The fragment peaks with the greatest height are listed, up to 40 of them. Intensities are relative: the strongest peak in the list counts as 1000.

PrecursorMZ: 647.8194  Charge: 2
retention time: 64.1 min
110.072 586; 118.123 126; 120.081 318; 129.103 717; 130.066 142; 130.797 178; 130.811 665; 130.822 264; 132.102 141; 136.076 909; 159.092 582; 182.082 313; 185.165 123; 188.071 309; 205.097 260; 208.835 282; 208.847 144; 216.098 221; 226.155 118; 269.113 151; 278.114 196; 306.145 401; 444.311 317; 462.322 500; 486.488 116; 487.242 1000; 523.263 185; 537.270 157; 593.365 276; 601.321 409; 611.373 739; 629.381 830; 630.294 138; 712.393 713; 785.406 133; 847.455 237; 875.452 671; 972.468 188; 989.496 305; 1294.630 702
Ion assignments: 487.242 -> b4, 136.076 -> Imm-Y, 712.393 -> b6, 1294.630 -> p, 875.452 -> b7, 159.092 -> Imm-W, 306.145 -> y2, 989.496 -> b8, 205.097 -> y1, 847.455 -> a7, 972.468 -> b8-17
Suggested sequence: RGWSPKYNTW
Posterior probability: 0.99
Competing matches: none in contention
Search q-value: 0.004 | From protein: E3 SUMO-protein ligase CBX4 (CBX4, O00257) | Position in protein: 33-42 | Species: Homo sapiens | Observed mass: 1293.624 Da | Order taken from the database: R1-S4, P5-K6

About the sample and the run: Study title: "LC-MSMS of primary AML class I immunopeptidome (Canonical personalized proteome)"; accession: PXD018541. The sample originates from Homo sapiens. Recorded for this sample: material: leukemic blasts; clinical group: acute myeloid leukemia; extract: MHC class I peptides. Peptides analyzed as is, no protease digest. The instrument in this experiment was Q Exactive HF.